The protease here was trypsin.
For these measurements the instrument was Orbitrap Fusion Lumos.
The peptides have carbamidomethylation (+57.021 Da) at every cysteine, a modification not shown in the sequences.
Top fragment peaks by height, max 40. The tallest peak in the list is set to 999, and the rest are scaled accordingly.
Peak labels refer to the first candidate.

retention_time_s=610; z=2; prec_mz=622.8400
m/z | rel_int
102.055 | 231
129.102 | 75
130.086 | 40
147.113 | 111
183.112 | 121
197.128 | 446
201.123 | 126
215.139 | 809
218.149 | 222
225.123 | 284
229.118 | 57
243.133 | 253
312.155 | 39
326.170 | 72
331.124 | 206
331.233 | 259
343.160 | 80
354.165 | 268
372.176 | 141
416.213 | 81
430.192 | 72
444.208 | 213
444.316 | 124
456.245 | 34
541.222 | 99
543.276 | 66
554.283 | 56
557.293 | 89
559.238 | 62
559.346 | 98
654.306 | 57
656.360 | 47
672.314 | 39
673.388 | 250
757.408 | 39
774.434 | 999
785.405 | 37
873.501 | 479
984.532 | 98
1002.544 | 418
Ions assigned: 147.113 [y(1) +K] | 218.149 [y(2) +A] | 331.233 [y(3) +I] | 444.316 [y(4) +I] | 559.346 [y(5) +D] | 673.388 [y(6) +N] | 774.434 [y(7) +T] | 873.501 [y(8) +V] | 1002.544 [y(9) +E] | 243.133 [b(2) +EL] | 372.176 [b(3) +E] | 129.102 [y(1)-H2O] | 130.086 [y(1)-NH3] | 201.123 [y(2)-NH3] | 656.360 [y(6)-NH3] | 757.408 [y(7)-NH3] | 984.532 [y(9)-H2O] | 225.123 [b(2)-H2O] | 354.165 [b(3)-H2O] | 554.283 [b(5)-H2O] | 102.055 [a(1)] | 215.139 [a(2)] | 229.118 [int(EV)] | 331.124 [int(TND)] | 343.160 [int(NDI)] | 430.192 [int(VTND)] | 444.208 [int(EVTN)] | 456.245 [int(NDII)]
Top hit: ELEVTNDIIAK, 0.99
Mods: none
Formula: C54H93N13O20
Precursor mass error: -0.4 ppm
Share of listed intensity explained: 83%
Bonds covered: 9 of 10
Residues whose order the peaks leave open: E1-L2